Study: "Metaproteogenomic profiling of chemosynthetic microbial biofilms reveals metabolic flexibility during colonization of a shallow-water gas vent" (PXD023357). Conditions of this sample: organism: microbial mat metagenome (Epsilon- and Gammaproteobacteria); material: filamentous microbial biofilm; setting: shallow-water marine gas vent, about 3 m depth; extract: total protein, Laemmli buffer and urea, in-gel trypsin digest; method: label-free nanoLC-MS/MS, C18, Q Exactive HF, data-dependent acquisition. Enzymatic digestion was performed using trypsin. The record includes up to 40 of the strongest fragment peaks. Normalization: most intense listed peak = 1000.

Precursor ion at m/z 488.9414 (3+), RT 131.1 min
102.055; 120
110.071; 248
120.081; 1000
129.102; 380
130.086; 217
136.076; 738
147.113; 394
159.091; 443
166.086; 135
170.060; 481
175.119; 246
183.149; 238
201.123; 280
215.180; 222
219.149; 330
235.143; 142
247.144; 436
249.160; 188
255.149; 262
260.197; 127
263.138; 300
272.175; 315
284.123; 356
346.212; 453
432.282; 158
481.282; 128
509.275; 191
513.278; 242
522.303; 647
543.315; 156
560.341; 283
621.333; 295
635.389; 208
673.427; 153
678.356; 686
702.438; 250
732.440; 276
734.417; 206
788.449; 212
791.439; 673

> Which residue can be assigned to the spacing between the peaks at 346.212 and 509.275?
Gap of 163.063 observed, consistent with residue mass 163.063 for tyrosine (Y).

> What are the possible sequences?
{"FVVYPADIQATIK": "very high"}

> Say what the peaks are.
- 120.081: imm F
- 136.076: imm Y
- 346.212: b3
- 247.144: b2
- 147.113: y1
- 129.102: y1-H2O
- 284.123: internal PAD
- 219.149: a2
- 560.341: y5
- 130.086: y1-NH3
- 788.449: y7
- 509.275: b4
- 432.282: y4
- 543.315: y5-NH3
- 673.427: y6
- 481.282: a4
- 260.197: y2

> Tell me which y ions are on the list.
y1, y2, y4, y5, y6 and y7.

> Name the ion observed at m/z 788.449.
The peak at m/z 788.449 is the ion y7, which here means the last 7 residues (DIQATIK), charge 1+.

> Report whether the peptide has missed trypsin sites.
No site was missed.